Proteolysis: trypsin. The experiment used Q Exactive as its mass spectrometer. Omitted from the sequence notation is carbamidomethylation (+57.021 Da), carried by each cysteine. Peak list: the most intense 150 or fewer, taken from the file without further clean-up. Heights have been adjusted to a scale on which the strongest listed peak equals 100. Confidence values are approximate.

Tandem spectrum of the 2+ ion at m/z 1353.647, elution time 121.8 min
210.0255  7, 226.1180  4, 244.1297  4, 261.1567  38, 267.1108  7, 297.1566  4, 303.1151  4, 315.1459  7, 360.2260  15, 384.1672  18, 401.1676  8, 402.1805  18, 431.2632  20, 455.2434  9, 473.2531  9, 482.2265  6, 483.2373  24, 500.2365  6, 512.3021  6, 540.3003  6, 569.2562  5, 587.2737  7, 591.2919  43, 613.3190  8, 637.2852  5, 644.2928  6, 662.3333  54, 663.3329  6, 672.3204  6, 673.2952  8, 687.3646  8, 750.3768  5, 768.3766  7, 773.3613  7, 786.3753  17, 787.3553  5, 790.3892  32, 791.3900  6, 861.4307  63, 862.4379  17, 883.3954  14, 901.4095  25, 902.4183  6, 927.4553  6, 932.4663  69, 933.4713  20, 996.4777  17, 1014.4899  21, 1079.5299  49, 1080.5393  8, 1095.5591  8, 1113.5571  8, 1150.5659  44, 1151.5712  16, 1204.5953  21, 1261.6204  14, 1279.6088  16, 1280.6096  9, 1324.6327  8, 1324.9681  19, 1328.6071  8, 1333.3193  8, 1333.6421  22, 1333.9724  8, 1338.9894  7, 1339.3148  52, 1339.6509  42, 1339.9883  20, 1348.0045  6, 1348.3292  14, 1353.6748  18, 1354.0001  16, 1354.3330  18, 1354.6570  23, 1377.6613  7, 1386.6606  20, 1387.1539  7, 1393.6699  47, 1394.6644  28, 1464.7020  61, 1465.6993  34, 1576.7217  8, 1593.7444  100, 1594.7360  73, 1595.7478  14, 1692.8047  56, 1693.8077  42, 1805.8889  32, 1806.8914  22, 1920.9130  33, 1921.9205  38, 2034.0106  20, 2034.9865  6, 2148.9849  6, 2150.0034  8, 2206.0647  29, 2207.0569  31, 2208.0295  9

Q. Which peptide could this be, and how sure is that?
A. {"AGWSVGDLDLVEANEAFAAQACAVNK": "near certain"}

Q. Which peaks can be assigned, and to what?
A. 261.1567 y2; 360.2260 y3; 431.2632 y4; 591.2919 y5; 662.3333 y6; 790.3892 y7; 861.4307 y8; 932.4663 y9; 1079.5299 y10; 1150.5659 y11; 1279.6088 y12; 1393.6699 y13; 1464.7020 y14; 1593.7444 y15; 1692.8047 y16; 1805.8889 y17; 1920.9130 y18; 2034.0106 y19; 2206.0647 y21; 315.1459 b3; 402.1805 b4; 673.2952 b7; 786.3753 b8; 901.4095 b9; 1014.4899 b10; 1113.5571 b11; 244.1297 y2-NH3; 773.3613 y7-NH3; 1261.6204 y12-H2O; 1576.7217 y15-NH3; 384.1672 b4-H2O; 483.2373 b5-H2O; 768.3766 b8-H2O; 883.3954 b9-H2O; 996.4777 b10-H2O; 1095.5591 b11-H2O; 303.1151 ACA internal; 401.1676 GDLD internal; 663.3329 y6 iso1; 791.3900 y7 iso1; 862.4379 y8 iso1; 902.4183 b9 iso1; 933.4713 y9 iso1; 1080.5393 y10 iso1; 1151.5712 y11 iso1; 1280.6096 y12 iso1; 1394.6644 y13 iso1; 1465.6993 y14 iso1; 1594.7360 y15 iso1; 1595.7478 y15 iso2; 1693.8077 y16 iso1; 1806.8914 y17 iso1; 1921.9205 y18 iso1; 2207.0569 y21 iso1

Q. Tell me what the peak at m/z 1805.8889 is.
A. At m/z 1805.8889: y17, corresponding to the last 17 residues (LVEANEAFAAQACAVNK), charge 1+.

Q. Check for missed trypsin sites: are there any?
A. None present.

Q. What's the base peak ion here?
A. The peak at m/z 1593.7444 is assigned to y15, which represents the last 15 residues (EANEAFAAQACAVNK), charge 1+.